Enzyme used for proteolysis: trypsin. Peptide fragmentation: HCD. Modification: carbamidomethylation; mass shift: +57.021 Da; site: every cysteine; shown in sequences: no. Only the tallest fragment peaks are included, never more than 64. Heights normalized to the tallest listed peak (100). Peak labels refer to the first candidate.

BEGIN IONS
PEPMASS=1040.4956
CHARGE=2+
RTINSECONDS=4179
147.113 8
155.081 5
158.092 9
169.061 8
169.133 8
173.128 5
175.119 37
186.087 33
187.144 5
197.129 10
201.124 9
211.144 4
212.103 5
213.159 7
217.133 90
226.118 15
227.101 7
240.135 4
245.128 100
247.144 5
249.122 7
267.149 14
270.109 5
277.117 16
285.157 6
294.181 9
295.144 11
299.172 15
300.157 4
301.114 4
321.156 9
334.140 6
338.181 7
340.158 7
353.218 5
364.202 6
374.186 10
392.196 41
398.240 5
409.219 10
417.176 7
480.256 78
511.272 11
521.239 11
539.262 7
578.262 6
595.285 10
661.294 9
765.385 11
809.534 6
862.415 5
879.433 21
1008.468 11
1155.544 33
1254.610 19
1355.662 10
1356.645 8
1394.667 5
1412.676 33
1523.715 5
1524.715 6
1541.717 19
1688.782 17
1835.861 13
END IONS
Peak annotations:
175.119 y1
338.181 y2
409.219 y3
480.256 y4
595.285 y5
765.385 y7
879.433 y8
1008.468 y9
1155.544 y10
1254.610 y11
1355.662 y12
1412.676 y13
1541.717 y14
1688.782 y15
1835.861 y16
245.128 b2
392.196 b3
539.262 b4
158.092 y1-NH3
321.156 y2-NH3
578.262 y5-NH3
862.415 y8-NH3
1394.667 y13-H2O
1523.715 y14-H2O
1524.715 y14-NH3
374.186 b3-H2O
217.133 a2
364.202 a3
511.272 a4
173.128 int TV-CO
201.124 int TV
247.144 int VF
249.122 int FE-CO
267.149 int FF-CO
277.117 int FE
285.157 int NGI
295.144 int FF
300.157 int IDA
301.114 int ENG
334.140 int FEG
521.239 int PFFE
Best hit: FPFFEGTVFENGIDAAYR (very strong, 99%)
Calculated mass: 2078.9738 Da; Explained intensity: 79%; Backbone bonds with an ion: 15 of 17; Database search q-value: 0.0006; Cleavage: one end was not made by the enzyme